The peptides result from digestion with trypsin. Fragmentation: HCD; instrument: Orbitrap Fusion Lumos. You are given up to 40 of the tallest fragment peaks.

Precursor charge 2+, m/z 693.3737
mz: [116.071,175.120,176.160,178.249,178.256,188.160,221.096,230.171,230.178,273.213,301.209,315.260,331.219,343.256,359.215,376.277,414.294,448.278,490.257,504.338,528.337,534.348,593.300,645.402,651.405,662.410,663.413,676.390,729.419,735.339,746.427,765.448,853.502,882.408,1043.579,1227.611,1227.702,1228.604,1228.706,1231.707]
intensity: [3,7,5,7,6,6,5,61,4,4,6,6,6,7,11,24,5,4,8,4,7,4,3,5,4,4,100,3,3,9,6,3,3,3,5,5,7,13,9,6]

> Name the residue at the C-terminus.
K (lysine).

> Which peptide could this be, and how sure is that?
[TMT6plex]-EMMNFQK[TMT6plex] [99%]

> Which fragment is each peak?
230.17 tag ion, 376.28 y1, 359.22 b1, 735.34 b4, 490.26 b2, 331.22 a1, 651.41 y3, 504.34 y2, 765.45 y4, 882.41 b5, 593.30 a3
Looks chimeric with: [TMT6plex]-LANLPDASK[TMT6plex]/2 at m/z 693.93, with 414.29 b2, 528.34 b3, 534.35 y3, 746.43 y5, 853.50 b6